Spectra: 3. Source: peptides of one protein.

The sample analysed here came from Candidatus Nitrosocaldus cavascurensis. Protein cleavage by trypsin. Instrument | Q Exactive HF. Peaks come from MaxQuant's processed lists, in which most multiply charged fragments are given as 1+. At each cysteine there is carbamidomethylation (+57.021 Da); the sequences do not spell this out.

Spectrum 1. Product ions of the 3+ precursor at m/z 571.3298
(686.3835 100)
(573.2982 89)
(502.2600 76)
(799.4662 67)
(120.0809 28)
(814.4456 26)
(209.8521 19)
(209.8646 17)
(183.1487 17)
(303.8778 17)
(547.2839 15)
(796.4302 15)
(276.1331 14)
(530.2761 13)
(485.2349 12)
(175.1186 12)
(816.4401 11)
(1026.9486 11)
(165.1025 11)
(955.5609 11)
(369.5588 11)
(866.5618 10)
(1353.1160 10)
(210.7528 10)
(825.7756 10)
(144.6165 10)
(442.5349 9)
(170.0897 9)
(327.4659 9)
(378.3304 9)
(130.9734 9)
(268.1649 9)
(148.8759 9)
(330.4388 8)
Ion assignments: 120.0809 = imm. F | 175.1186 = y1 | 268.1649 = PIG internal | 276.1331 = b2 | 485.2349 = y4-NH3 | 502.2600 = y4 | 547.2839 = b5 | 573.2982 = y5 | 686.3835 = y6 | 796.4302 = b8-H2O | 799.4662 = y7 | 814.4456 = b8 | 955.5609 = y9
Best candidate: FQATVPIGVILAPTER - secure

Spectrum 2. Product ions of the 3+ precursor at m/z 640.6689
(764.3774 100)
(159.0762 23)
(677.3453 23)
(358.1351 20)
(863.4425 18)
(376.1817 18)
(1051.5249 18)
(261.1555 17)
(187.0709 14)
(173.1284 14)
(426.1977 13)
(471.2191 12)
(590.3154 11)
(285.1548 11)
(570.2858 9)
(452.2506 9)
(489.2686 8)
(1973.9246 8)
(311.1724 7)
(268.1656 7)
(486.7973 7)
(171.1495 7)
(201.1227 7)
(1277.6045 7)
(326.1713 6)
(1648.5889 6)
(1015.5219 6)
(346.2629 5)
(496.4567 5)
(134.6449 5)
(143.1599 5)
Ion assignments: 159.0762 = a2 | 173.1284 = SI-CO internal | 187.0709 = b2 | 201.1227 = SI internal | 261.1555 = y3 | 285.1548 = NGI internal | 358.1351 = b4 | 376.1817 = y4 | 471.2191 = b5 | 489.2686 = y5 | 570.2858 = b6 | 590.3154 = y6 | 677.3453 = y7 | 764.3774 = y8 | 863.4425 = y9 | 1051.5249 = y11
Best candidate: DANGIVVSISTVSSTLDGGK - secure

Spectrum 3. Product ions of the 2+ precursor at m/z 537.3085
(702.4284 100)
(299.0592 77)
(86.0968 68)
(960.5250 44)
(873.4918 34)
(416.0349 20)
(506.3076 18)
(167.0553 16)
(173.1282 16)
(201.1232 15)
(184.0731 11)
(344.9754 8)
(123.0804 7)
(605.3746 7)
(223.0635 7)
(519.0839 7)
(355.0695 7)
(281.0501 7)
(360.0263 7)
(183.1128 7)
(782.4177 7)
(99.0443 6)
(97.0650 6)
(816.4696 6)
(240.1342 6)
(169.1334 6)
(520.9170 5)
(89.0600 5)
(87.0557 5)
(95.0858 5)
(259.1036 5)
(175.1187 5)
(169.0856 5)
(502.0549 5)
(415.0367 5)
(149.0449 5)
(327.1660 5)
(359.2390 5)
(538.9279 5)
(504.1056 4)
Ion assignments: 86.0968 = imm. L/I | 87.0557 = imm. N | 173.1282 = a2 | 175.1187 = y1 | 183.1128 = b2-H2O | 201.1232 = b2 | 240.1342 = b3-H2O | 259.1036 = SGN internal | 359.2390 = y3 | 506.3076 = y4 | 605.3746 = y5 | 702.4284 = y6 | 816.4696 = y7 | 873.4918 = y8 | 960.5250 = y9
Best candidate: ISGNPVFALR - secure

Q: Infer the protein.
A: Putative Surface associated S-layer protein (NCAV_0187, A0A2K5AP30).

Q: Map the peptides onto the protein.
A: ISGNPVFALR (487-496), FQATVPIGVILAPTER (1117-1132), DANGIVVSISTVSSTLDGGK (1180-1199).

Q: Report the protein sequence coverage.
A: 46 of 1242 residues covered (4%).